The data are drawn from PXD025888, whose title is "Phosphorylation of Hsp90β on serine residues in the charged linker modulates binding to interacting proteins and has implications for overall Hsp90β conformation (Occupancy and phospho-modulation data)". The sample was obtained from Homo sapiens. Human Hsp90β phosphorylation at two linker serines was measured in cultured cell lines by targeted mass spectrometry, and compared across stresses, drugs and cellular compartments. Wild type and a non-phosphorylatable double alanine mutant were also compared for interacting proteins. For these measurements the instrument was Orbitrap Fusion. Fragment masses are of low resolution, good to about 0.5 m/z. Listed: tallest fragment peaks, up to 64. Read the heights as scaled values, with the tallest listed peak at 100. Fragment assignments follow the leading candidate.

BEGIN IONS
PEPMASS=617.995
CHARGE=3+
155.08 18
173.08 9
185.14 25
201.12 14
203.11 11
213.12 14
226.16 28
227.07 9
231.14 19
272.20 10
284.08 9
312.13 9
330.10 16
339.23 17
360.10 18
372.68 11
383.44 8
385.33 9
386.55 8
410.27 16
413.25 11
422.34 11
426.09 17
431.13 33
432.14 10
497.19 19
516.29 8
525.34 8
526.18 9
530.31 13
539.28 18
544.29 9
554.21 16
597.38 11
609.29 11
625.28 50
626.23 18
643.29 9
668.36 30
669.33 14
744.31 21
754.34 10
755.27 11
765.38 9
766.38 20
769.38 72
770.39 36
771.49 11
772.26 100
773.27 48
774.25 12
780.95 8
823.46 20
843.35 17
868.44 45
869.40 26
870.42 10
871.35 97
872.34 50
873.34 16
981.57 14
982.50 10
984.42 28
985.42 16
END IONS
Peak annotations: {"155.08": "y1 +K[+8.0142]", "226.16": "y2 +A", "339.23": "y3 +I", "410.27": "y4 +A", "539.28": "y5 +E", "668.36": "y6 +E", "769.38": "y7 +T", "385.33": "y7++", "868.44": "y8 +V", "981.57": "y9 +I", "426.09": "b4", "497.19": "b5 +A", "554.21": "b6 +G", "625.28": "b7 +A", "772.26": "b8 +F", "871.35": "b9 +V", "984.42": "b10 +I", "755.27": "b8-NH3", "526.18": "a6", "744.31": "a8", "626.23": "b7 M+1", "669.33": "y6 M+1", "770.39": "y7 M+1", "773.27": "b8 M+1", "872.34": "b9 M+1", "982.50": "y9 M+1", "985.42": "b10 M+1"}
Top candidate: NSSHAGAFVIVTEEAIAK[+8.0142] - very high
Bonds covered: 14 of 17; Organism: Homo sapiens; Neutral mass: 1850.963 Da; Residues whose order the peaks leave open: N1-H4